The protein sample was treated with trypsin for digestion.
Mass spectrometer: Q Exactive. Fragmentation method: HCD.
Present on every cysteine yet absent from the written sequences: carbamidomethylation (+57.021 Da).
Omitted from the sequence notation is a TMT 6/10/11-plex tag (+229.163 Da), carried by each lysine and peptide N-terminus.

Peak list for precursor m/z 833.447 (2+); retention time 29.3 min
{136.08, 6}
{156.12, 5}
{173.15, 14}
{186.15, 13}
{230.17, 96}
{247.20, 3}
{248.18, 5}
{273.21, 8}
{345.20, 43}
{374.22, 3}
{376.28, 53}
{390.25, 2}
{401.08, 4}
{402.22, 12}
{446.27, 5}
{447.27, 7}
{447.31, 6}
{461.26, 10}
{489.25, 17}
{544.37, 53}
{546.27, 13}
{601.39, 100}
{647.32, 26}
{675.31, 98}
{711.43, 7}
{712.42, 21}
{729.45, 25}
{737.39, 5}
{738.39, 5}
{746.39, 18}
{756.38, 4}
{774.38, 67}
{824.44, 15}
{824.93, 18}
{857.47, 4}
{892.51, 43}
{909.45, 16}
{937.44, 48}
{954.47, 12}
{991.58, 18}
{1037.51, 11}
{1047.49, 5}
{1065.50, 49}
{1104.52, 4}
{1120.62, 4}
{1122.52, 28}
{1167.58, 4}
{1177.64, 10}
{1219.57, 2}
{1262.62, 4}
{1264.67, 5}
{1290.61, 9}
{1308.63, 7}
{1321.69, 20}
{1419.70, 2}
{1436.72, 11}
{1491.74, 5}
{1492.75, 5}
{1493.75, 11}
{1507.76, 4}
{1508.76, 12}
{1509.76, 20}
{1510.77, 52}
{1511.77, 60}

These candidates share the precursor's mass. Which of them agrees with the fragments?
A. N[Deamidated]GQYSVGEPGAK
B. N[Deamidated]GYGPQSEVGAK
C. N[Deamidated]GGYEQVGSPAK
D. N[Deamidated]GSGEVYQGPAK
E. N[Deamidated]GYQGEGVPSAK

D

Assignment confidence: 99%
Matched peaks: 136.08 [imm. Y], 230.17 [cleaved tag], 345.20 [b1], 374.22 [a2], 376.28 [y1], 402.22 [b2], 447.31 [y2], 461.26 [a3], 489.25 [b3], 544.37 [y3], 546.27 [b4], 601.39 [y4], 647.32 [a5], 675.31 [b5], 712.42 [y5-NH3], 729.45 [y5], 746.39 [a6], 756.38 [b6-H2O], 774.38 [b6], 824.44 [prec-H2O 2+], 824.93 [prec-NH3 2+], 892.51 [y6], 909.45 [a7], 937.44 [b7], 991.58 [y7], 1037.51 [a8], 1047.49 [b8-H2O], 1065.50 [b8], 1104.52 [b9-H2O], 1120.62 [y8], 1122.52 [b9], 1177.64 [y9], 1219.57 [b10], 1262.62 [a11], 1264.67 [y10], 1290.61 [b11], 1321.69 [y11]